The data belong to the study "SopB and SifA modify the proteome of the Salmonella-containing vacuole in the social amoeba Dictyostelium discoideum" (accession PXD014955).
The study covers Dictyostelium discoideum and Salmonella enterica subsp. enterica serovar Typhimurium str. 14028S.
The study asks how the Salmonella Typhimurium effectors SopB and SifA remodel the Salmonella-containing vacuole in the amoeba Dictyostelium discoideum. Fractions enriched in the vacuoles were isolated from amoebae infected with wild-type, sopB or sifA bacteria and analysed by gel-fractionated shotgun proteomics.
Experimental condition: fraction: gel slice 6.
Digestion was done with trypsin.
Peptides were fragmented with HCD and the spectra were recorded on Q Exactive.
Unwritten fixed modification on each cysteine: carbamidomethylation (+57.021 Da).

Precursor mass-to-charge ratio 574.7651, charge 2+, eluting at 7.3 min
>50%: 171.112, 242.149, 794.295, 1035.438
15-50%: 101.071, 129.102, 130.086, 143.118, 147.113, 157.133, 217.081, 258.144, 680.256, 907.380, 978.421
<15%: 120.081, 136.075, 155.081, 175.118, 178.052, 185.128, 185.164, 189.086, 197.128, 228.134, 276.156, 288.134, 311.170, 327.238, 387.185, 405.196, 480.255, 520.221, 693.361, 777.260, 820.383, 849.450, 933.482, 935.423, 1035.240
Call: IGAINCDEEK
Assignment confidence: 0.99
Chemical formula: C46H77N13O19S; Monoisotopic mass: 1147.5179 Da; Error: -2.0 ppm; Intensity explained: 76%; Bonds covered: 9 of 9; Taxon: Dictyostelium discoideum; Measured neutral mass: 1147.516 Da; Order not fixed by the main ion series: none
What each peak is:
mz,ion
129.10,y1-H2O
130.09,y1-NH3
143.12,a2
147.11,y1
157.13,int(AI-CO)
171.11,b2
185.13,int(AI)
228.13,int(IN)
242.15,b3
258.14,y2-H2O
276.16,y2
387.19,y3-H2O
405.20,y3
520.22,y4
680.26,y5
777.26,y6-NH3
794.30,y6
907.38,y7
978.42,y8
1035.44,y9